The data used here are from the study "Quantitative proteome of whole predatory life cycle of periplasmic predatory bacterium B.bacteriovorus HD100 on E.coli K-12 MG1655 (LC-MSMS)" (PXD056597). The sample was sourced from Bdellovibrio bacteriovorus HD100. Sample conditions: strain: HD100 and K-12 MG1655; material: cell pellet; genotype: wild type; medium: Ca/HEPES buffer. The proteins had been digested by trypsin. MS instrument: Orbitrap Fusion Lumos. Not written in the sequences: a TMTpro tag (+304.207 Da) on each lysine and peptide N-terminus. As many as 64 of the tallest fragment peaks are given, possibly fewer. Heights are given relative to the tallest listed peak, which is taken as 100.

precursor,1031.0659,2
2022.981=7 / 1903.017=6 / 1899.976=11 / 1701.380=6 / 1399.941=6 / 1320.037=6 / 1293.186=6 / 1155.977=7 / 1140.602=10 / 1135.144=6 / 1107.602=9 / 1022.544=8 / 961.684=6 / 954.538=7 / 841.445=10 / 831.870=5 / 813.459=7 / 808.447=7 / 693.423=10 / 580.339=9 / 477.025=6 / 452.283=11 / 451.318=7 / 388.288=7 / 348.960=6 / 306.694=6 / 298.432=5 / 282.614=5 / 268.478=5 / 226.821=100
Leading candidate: FQNFIADLDNQK (prob. 0.99)
Modified residues: only the fixed ones | Calculated mass: 2060.1188 Da | Mass error: -0.7 ppm | Protein's organism: Bdellovibrio bacteriovorus | Residues the ladder does not order: N3-F4, A6-D7, N10-Q11
Fragment assignments:
451.32 → y1
452.28 → b1
580.34 → b2
693.42 → y3
808.45 → y4
813.46 → a4
841.45 → b4
954.54 → b5
1022.54 → precursor-17(2+)
1107.60 → y7
1140.60 → b7